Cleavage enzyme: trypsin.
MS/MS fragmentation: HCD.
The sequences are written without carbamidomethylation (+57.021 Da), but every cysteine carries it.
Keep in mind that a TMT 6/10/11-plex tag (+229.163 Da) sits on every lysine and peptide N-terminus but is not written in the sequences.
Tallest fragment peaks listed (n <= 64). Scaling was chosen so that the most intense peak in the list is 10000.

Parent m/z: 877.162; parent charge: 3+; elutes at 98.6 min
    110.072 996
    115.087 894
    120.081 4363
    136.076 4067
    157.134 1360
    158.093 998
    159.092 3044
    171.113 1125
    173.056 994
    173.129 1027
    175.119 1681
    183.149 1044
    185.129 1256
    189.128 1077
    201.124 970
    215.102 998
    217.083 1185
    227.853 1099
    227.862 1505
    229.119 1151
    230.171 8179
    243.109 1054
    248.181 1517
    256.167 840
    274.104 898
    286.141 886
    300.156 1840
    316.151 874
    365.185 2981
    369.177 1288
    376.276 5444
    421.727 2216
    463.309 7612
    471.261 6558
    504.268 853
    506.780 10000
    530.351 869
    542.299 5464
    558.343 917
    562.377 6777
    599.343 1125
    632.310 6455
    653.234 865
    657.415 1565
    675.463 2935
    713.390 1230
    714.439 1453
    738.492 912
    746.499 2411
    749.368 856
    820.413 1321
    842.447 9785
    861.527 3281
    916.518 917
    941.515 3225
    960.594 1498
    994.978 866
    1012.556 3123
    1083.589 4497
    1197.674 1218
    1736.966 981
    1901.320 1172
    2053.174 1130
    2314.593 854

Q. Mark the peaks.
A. 376.276 = y1+, 463.309 = y2+, 562.377 = y3+, 675.463 = y4+, 746.499 = y5+, 861.527 = y6+, 960.594 = y7+, 632.310 = b4+, 842.447 = b6+, 941.515 = b7+, 1012.556 = b8+, 1083.589 = b9+, 256.167 = internal-AAL, 274.104 = internal-GSE, 286.141 = internal-VDA, 300.156 = internal-LAD, 230.171 = whole tag

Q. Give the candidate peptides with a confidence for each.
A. EGSEPLVAALADSSLVDAIVSK (99%)

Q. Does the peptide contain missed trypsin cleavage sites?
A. There are none.

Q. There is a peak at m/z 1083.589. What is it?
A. That peak, m/z 1083.589, is b9+: the first 9 residues (EGSEPLVAA), charge 1+.